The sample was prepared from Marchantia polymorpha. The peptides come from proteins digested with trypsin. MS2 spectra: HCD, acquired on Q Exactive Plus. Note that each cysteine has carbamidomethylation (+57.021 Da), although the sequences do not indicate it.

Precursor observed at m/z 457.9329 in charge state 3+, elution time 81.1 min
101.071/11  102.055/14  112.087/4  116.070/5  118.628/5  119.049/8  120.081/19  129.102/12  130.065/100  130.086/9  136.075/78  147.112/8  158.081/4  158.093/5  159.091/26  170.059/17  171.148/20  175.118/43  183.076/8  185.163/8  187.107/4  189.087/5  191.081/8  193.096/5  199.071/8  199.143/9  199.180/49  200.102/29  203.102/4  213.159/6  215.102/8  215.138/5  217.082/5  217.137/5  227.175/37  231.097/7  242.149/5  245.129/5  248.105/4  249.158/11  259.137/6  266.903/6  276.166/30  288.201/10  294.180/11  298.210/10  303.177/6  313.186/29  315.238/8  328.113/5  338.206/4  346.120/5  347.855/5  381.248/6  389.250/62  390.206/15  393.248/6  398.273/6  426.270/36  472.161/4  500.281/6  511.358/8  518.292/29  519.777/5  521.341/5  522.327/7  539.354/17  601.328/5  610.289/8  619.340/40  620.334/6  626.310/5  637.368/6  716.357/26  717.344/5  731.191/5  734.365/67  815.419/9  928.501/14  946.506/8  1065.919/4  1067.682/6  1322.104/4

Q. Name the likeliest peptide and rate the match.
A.
- LLAQLVDTEITR	high, 99%

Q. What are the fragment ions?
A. 175.118 [y1+ +R] | 276.166 [y2+ +T] | 389.250 [y3+ +I] | 518.292 [y4+ +E] | 619.340 [y5+ +T] | 734.365 [y6+ +D] | 227.175 [b2+ +LL] | 298.210 [b3+ +A] | 426.270 [b4+ +Q] | 539.354 [b5+ +L] | 158.093 [y1-NH3+] | 259.137 [y2-NH3+] | 500.281 [y4-H2O+] | 601.328 [y5-H2O+] | 716.357 [y6-H2O+] | 717.344 [y6-NH3+] | 815.419 [y7-H2O+] | 928.501 [y8-H2O+] | 521.341 [b5-H2O+] | 522.327 [b5-NH3+] | 199.180 [a2+] | 398.273 [a4+] | 511.358 [a5+] | 185.163 [LV-CO internal] | 187.107 [VD-CO internal] | 189.087 [DT-CO internal] | 199.071 [DT-H2O internal] | 200.102 [AQ internal] | 203.102 [TE-CO internal] | 213.159 [LV internal] | 215.102 [VD internal] | 215.138 [IT internal] | 217.082 [DT internal] | 231.097 [TE internal] | 242.149 [QL internal] | 313.186 [LAQ internal] | 101.071 [immonium Q] | 102.055 [immonium E] | 112.087 [immonium R-NH3]